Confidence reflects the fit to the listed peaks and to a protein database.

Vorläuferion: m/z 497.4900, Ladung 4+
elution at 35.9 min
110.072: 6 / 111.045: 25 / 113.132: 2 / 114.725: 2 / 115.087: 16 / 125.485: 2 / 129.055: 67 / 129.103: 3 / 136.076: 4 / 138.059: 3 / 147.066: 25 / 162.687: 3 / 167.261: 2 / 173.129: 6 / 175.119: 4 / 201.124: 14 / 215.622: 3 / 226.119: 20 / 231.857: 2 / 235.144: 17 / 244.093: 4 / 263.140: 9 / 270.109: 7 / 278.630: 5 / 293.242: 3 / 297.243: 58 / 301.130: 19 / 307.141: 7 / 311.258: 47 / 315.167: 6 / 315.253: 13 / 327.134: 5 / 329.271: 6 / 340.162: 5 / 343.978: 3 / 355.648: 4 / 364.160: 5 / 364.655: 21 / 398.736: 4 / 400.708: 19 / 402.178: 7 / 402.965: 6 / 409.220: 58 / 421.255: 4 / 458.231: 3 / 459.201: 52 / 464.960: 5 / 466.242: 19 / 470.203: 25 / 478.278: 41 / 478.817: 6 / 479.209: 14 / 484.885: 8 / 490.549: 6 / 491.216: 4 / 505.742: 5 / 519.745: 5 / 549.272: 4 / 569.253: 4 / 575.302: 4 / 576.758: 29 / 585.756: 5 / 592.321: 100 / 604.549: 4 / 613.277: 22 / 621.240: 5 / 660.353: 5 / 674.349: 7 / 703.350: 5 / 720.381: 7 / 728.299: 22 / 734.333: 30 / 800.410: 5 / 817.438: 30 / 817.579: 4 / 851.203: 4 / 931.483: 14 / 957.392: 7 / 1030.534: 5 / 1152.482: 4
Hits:
#1 HYTGPGDQTVNPQNGFVR: secure
PTMs: none
Molecular formula: C86H127N27O28
Monoisotopic mass: 1985.9344 Da
Share of listed intensity explained: 59%
Bond coverage: 14 of 17
Observed mass: 1985.931 Da
Order not fixed by the main ion series: H1-Y2, Q8-T9, F16-V17
Fragment matches:
ion	m/z
y1	175.119
y3	421.255
y4	478.278
y5	592.321
y6	720.381
y7	817.438
y7²⁺	409.220
y8	931.483
y8²⁺	466.242
y9	1030.534
b2	301.130
b3	402.178
b4	459.201
b5²⁺	278.630
b6	613.277
b6²⁺	307.141
b7	728.299
b7²⁺	364.655
b9²⁺	479.209
b11²⁺	585.756
y5-NH3	575.302
y6-NH3	703.350
y7-NH3	800.410
y7-NH3²⁺	400.708
b7-H2O²⁺	355.648
b9-H2O²⁺	470.203
b10-H2O²⁺	519.745
b11-H2O²⁺	576.758
TV-CO internal	173.129
TV internal	201.124
PQ internal	226.119
DQ internal	244.093
PGD internal	270.109
TVN internal	315.167
GPGD internal	327.134
NPQ internal	340.162
Imm-H	110.072
Imm-Y	136.076

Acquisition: The analysed material came from Homo sapiens. Cleavage enzyme: trypsin. Method used for fragmentation: HCD.